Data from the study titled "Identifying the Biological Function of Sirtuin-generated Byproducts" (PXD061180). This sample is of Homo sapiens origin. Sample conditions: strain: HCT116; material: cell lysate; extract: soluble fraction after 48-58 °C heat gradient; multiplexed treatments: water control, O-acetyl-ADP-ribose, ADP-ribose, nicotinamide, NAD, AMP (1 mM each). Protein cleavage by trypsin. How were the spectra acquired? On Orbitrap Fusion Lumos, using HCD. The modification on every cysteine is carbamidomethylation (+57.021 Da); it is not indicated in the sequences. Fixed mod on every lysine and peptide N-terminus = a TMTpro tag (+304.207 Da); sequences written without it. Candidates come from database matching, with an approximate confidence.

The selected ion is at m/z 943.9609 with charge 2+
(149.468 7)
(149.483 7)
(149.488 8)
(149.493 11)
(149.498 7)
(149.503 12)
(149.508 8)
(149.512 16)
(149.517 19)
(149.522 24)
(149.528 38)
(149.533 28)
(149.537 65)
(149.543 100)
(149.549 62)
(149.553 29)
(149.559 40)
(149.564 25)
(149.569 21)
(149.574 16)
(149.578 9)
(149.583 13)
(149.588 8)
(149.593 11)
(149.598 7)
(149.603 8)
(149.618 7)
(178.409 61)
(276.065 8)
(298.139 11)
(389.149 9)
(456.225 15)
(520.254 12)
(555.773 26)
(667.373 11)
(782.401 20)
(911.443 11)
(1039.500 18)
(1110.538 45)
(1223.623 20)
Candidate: GFGTDEQAIIDCLGS (0.90)
Mods: only the fixed ones
Elemental formula: C74[13C]7H128N18[15N]2O29S
Species: Homo sapiens
Observed mass: 1885.907 Da
Order not fixed by the main ion series: G1-T4, I10-S15
What each peak is: [(667.37, "b_4"), (782.40, "b_5"), (911.44, "b_6"), (1039.50, "b_7"), (1110.54, "b_8"), (1223.62, "b_9")]